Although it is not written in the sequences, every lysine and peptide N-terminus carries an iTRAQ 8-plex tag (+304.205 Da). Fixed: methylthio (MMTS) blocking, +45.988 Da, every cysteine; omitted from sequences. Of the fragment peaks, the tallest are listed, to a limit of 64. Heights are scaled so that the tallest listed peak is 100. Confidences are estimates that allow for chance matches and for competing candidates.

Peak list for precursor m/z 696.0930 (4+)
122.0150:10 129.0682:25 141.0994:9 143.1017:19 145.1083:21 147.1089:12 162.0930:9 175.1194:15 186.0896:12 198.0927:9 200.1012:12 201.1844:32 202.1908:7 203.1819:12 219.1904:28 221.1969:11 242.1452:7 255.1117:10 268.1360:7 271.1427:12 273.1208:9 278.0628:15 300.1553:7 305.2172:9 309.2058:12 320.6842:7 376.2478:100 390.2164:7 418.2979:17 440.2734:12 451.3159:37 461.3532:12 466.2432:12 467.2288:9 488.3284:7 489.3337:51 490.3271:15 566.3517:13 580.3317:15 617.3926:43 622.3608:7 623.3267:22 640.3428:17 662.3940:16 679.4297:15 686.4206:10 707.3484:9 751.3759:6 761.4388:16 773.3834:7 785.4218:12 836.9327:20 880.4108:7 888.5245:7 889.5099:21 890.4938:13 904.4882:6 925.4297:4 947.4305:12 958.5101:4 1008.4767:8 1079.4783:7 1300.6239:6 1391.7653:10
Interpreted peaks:
mz,ion
175.1194,y1
640.3428,y5
320.6842,y5++
300.1553,y7+++
623.3267,y10++
836.9327,y15++
376.2478,b1
489.3337,b2
617.3926,b3
761.4388,b5
889.5099,b6
273.1208,y2-NH3
751.3759,y6-H2O
880.4108,y7-H2O
686.4206,b4-H2O
271.1427,int(AGAA)
278.0628,int(CAG)
466.2432,int(PPRD)
Peptide call: ALQSGQCAGAALDVFTEEPPRDR
Posterior probability: 90%
Modifications: only the fixed ones; Share of listed intensity explained: 41%; Cleavages seen: 10 of 22; Taxon: Homo sapiens; Stretches of unproven order: S4-G5, C7-A8, G9-D13, V14-T16, P19-D22

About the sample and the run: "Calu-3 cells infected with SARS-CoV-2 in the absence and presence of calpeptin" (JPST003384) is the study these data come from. Sampled organism(s): Homo sapiens. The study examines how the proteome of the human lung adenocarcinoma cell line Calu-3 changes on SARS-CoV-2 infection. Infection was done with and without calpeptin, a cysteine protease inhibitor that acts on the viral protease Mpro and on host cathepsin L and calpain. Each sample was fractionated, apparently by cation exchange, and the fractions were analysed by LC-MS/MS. Experimental condition: strain: Calu-3; material: cells. The peptides come from proteins digested with trypsin. Acquisition instrument: TripleTOF 5600.